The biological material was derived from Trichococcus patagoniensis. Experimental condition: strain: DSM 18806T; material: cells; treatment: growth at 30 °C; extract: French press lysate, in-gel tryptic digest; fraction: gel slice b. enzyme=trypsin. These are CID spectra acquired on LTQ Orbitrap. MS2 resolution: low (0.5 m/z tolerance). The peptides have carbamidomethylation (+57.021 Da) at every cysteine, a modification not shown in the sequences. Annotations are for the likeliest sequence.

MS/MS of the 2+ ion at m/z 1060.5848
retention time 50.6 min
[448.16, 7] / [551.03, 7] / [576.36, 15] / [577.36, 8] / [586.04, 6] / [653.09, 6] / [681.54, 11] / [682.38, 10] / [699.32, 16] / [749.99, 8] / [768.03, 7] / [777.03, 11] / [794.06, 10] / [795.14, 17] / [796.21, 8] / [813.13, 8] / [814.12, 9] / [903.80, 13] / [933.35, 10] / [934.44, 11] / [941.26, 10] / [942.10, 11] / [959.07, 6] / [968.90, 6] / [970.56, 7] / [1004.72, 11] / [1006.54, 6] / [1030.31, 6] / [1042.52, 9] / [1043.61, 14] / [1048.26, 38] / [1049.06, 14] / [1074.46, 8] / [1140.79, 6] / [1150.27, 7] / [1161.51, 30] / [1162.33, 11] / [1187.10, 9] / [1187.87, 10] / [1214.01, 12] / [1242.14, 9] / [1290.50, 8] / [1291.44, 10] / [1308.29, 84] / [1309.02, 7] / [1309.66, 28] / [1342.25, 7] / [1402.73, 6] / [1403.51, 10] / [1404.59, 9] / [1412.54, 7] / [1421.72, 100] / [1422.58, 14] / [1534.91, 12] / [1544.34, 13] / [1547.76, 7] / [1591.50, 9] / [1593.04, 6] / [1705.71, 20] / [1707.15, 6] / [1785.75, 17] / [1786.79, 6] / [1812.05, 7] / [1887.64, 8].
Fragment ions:
1421.72	y12+
1308.29	y11+
1048.26	y9+
1161.51	y10+
1705.71	y15+
1785.75	b16+
795.14	b8-NH3+
699.32	b7+
576.36	y5+
1422.58	y12+ M+1
903.80	y16++
1534.91	y13+
1162.33	y10+ M+1
933.35	y8+
941.26	b9-H2O+
1290.50	y11-H2O+
796.21	b8-NH3+ M+1
448.16	y4+
768.03	y13++
1412.54	b13-NH3+
1030.31	y9-H2O+
1786.79	b16+ M+1
586.04	b6+
Sequence: LAETNGIIFIDEIDKITSK
Assignment confidence: 99%
Modified residues: none; Molecular formula: C95H158N22O32; Precursor error: +6.5 ppm; Share of listed intensity explained: 55%; Bonds covered: 11 of 18; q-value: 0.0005; Observed mass: 2119.155 Da